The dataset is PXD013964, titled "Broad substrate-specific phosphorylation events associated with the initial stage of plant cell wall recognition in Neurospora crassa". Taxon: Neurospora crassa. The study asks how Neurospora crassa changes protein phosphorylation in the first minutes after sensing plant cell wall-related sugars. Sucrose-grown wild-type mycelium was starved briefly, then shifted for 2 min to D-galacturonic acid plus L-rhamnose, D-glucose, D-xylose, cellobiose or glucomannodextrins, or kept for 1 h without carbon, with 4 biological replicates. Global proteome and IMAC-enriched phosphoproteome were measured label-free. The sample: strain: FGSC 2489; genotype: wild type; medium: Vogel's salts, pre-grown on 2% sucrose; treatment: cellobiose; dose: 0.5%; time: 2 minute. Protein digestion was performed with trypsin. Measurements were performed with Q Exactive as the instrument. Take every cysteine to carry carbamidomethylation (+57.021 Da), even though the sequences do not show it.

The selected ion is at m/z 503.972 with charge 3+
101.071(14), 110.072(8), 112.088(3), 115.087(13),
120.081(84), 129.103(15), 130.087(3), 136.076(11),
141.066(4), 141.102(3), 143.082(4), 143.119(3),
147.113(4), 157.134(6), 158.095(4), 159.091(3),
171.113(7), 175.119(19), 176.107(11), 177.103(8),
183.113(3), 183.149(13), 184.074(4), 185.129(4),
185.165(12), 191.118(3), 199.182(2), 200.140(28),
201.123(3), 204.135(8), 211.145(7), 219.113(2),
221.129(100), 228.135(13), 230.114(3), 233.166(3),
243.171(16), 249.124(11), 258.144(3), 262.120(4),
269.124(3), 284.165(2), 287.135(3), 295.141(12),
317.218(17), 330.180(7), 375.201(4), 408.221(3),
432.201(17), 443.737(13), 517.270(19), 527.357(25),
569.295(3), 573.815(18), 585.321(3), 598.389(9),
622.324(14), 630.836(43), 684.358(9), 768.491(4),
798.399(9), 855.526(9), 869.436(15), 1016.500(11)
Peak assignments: 147.113 [y1], 204.135 [y2], 317.218 [y3], 527.357 [y5], 598.389 [y6], 768.491 [y8], 855.526 [y9], 143.082 [b2], 129.103 [y1-H2O], 130.087 [y1-NH3], 115.087 [a2], 101.071 [immonium Q]
Possible sequences:
1. AALGTQISGLAPILGK [highly likely]
Modified residues: none | Formula: C68H120N18O20 | Calculated monoisotopic mass: 1508.8926 Da | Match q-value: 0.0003